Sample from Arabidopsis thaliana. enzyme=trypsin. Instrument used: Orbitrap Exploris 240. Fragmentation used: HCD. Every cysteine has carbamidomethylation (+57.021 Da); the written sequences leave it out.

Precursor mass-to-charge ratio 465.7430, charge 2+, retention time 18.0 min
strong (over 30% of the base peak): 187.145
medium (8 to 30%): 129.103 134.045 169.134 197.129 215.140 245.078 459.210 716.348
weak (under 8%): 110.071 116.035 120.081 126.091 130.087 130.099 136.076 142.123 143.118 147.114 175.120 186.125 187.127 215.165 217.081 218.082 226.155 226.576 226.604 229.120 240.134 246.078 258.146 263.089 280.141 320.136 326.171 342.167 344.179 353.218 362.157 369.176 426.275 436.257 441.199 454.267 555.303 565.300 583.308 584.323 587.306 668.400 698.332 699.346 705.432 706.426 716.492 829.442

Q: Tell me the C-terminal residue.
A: Residue: aspartate (D).

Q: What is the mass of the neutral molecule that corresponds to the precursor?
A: That works out to 929.471 Da: (m/z − 1.00728) × 2.

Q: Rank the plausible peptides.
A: TIEKPVED - 0.99

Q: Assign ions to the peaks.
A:
| m/z | ion |
|---|---|
| 116.035 | y1-H2O |
| 134.045 | y1 |
| 187.145 | a2 |
| 197.129 | b2-H2O |
| 215.140 | b2 |
| 226.155 | internal KP |
| 229.120 | internal VE |
| 240.134 | internal EK-H2O |
| 245.078 | y2-H2O |
| 258.146 | internal EK |
| 263.089 | y2 |
| 326.171 | b3-H2O |
| 344.179 | b3 |
| 362.157 | y3 |
| 441.199 | y4-H2O |
| 454.267 | b4-H2O |
| 459.210 | y4 |
| 587.306 | y5 |
| 668.400 | b6 |
| 698.332 | y6-H2O |
| 716.348 | y6 |